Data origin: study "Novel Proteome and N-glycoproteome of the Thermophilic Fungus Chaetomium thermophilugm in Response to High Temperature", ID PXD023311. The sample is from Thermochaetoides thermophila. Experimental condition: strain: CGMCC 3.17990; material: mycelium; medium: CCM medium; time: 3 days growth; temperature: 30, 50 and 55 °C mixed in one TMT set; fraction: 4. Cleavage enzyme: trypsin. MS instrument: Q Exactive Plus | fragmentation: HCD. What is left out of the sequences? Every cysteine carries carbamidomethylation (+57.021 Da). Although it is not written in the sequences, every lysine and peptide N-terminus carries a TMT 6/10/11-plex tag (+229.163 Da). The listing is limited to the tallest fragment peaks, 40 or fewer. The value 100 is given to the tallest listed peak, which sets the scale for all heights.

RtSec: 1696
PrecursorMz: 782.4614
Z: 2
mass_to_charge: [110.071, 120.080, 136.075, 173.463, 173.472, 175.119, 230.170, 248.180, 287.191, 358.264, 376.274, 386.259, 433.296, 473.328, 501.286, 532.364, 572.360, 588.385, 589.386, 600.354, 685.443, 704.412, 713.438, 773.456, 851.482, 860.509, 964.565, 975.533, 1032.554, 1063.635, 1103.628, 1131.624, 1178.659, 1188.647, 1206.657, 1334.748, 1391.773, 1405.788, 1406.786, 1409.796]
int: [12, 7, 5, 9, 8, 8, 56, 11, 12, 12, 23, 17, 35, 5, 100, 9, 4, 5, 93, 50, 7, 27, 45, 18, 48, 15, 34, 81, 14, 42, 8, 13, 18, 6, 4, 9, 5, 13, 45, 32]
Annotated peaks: 376.27 = y1, 433.30 = y2, 532.36 = y3, 589.39 = y4, 704.41 = y5, 851.48 = y6, 964.57 = y7, 1063.64 = y8, 1178.66 = y9, 287.19 = b1, 386.26 = b2, 501.29 = b3, 600.35 = b4, 713.44 = b5, 860.51 = b6, 975.53 = b7, 1032.55 = b8, 1131.62 = b9, 1188.65 = b10, 572.36 = y4-17, 358.26 = a2, 685.44 = a5, 1103.63 = a9, 773.46 = parent-18^2, 120.08 = imm. F, 230.17 = tag ion
Top hit: GVDVIFDGVGK
Reliability: near certain, 99%
Next best: none found
Modified residues: only the fixed ones | Calculated mass: 1562.9074 Da | Matched intensity: 82% | Cleavages seen: 10 of 10 | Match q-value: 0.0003 | Stretches of unproven order: none